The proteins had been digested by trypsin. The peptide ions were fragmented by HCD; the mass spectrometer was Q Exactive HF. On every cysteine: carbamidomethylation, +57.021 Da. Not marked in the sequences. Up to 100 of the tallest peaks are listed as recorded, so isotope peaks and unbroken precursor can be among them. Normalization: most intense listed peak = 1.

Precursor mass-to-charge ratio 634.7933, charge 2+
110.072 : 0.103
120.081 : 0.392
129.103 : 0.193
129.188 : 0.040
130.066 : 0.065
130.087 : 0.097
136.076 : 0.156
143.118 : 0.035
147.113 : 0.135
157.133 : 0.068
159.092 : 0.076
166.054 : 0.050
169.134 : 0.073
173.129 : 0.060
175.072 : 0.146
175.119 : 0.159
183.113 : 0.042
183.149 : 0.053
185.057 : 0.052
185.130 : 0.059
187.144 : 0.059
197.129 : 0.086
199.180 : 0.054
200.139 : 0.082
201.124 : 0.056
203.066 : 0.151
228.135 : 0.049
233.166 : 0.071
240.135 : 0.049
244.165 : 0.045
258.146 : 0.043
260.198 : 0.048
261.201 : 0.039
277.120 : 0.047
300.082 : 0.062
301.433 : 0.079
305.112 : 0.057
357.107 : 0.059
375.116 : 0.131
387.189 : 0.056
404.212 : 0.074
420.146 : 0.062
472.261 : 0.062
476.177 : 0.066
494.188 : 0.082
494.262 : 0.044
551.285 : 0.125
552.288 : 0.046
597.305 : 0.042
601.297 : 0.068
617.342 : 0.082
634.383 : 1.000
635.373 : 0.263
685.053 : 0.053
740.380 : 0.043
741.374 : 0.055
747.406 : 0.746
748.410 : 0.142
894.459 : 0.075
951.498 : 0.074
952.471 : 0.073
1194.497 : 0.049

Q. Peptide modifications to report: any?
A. No modifications to list.

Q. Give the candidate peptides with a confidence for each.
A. DSDGFPVFQEK
How sure: 99%
Competing matches: n/a

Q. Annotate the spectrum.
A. y6 747.406; imm F 120.081; y1-H2O 129.103; b2 203.066; a2 175.072; y6 13C 748.410; y1 147.113; b4 375.116; y4 551.285; y1-NH3 130.087; internal PV 197.129; y8 951.498; y3 404.212; internal PV-CO 169.134; internal PVFQE 601.297; b3-H2O 300.082; b4-H2O 357.107; y3-NH3 387.189; b2-H2O 185.057; y4 13C 552.288; y2-H2O 258.146

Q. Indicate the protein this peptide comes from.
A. Ankyrin repeat and MYND domain-containing protein 2 (ankmy2a, Q803N0), residues 255 to 265.

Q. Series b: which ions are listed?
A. b2 and b4.

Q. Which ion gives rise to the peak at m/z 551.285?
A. At m/z 551.285 the ion is y4, which denotes the last 4 residues (FQEK), charge 1+.

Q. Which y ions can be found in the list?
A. y1, y3, y4, y6 and y8.